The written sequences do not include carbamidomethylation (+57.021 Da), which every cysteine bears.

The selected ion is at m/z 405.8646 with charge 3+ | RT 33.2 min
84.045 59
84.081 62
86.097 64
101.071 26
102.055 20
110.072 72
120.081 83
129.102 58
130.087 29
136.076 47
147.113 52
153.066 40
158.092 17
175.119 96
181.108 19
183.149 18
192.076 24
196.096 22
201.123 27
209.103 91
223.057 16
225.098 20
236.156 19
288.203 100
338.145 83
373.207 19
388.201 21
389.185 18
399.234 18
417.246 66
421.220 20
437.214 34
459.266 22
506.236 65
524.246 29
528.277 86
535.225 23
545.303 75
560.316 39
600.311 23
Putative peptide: AHEVSM(+15.99)QELR (very high, 99%)
PTMs: oxidation on M6
Molecular formula: C49H82N16O18S
Monoisotopic mass: 1214.5714 Da
Precursor error: +0.5 ppm
Backbone bonds with an ion: 8 of 9
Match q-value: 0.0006
From protein: Myosin-14 (Myh14, Q6URW6)
Organism: Mus musculus
Measured neutral mass: 1214.572 Da
Fragment matches:
imm E-H2O 84.045
imm L/I 86.097
imm Q 101.071
imm E 102.055
imm H 110.072
y1-NH3 158.092
y1 175.119
a2 181.108
b2 209.103
y2 288.203
b3 338.145
y3-H2O 399.234
y3 417.246
b4 437.214
b5-H2O 506.236
b5 524.246
y4-NH3 528.277
y4 545.303

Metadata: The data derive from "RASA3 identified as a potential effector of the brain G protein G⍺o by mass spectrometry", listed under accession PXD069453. organism=Mus musculus. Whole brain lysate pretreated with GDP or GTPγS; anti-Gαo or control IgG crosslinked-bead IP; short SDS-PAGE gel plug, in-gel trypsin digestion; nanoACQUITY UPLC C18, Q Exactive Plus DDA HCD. Peptides were produced with trypsin as the protease. The measurements used Q Exactive Plus as the mass spectrometer and HCD for fragmentation.